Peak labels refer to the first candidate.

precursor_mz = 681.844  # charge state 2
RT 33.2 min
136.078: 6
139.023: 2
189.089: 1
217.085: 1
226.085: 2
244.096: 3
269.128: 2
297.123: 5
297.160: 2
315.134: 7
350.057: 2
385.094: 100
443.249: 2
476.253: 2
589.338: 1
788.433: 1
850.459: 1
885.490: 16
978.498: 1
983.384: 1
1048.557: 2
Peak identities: 476.25 y5, 589.34 y6 +L, 788.43 y8 +AQ, 885.49 y9 +P, 443.25 y9++, 1048.56 y10 +Y, 244.10 b2 +EN, 315.13 b3 +A, 226.09 b2-H2O, 297.12 b3-H2O, 297.16 int. PAQ, 136.08 Imm-Y
Possible identities:
1) ENAYPAQLSGGQK, probability 99%
Chemical formula: C58H91N17O21; Calculated mass: 1361.6575 Da; Explained intensity: 30%; Protein's organism: Carnobacterium divergens; Order not fixed by the main ion series: E1-N2, A6-Q7, S9-K13

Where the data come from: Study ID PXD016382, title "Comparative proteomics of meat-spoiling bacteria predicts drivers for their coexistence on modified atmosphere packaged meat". The sample: material: bacterial cells; medium: meat simulation medium; time: exponential growth phase. Digested with trypsin. Instrument: Q Exactive HF-X (fragmentation by HCD).